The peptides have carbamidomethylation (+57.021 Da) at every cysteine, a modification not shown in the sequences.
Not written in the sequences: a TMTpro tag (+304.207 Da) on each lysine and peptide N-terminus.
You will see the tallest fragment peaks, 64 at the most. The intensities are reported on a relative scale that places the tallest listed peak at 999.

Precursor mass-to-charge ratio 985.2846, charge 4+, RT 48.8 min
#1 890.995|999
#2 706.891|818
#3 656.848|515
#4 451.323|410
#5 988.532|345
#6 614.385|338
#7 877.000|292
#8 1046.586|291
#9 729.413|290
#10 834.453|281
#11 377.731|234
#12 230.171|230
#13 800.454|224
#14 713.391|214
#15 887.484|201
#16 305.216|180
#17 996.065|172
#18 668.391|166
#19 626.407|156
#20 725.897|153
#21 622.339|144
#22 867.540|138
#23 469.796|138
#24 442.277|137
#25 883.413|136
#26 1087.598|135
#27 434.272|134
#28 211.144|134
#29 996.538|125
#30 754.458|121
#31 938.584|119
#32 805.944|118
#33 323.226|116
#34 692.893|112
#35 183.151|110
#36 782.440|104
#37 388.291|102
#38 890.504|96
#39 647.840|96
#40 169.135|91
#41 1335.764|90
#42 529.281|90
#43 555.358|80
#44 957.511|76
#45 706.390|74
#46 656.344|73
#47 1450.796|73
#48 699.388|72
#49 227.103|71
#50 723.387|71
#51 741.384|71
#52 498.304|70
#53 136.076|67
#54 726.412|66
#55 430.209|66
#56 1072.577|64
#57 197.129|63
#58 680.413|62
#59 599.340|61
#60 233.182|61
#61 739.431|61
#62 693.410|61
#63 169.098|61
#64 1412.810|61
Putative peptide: TTDTCPKPTGLPLTSNMSLNLVTSADYK [99%]
Modifications: only the fixed ones | Formula: C153[13C]21H288N36[15N]6O55S2 | Theoretical neutral mass: 3937.0998 Da | Error: +2.4 ppm | Bonds covered: 16 of 27 | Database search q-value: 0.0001 | Protein: Protein piccolo (Pclo, Q9QYX7) | Location: 2459-2486 | Protein's organism: Mus musculus | Observed mass: 3937.109 Da
Peak assignments: 136.076 = Y immonium | 183.151 = internal LP-CO | 211.144 = internal LP | 305.216 = whole tag | 451.323 = y1 | 614.385 = y2 | 622.339 = b3 | 706.891 = b7 2+ | 723.387 = b4 | 729.413 = y3 | 782.440 = y4-H2O | 800.454 = y4 | 805.944 = b9 2+ | 834.453 = b10 2+ | 883.413 = b5 | 887.484 = y5 | 890.995 = b11 2+ | 988.532 = y6 | 996.065 = b13 2+ | 1046.586 = b14 2+ | 1072.577 = y24 3+ | 1087.598 = y7

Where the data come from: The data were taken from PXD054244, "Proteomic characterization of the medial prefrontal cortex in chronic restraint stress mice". The specimen is from Mus musculus. Recorded for this sample: material: medial prefrontal cortex. Proteins were subjected to digestion with trypsin. Recorded on Orbitrap Fusion Lumos.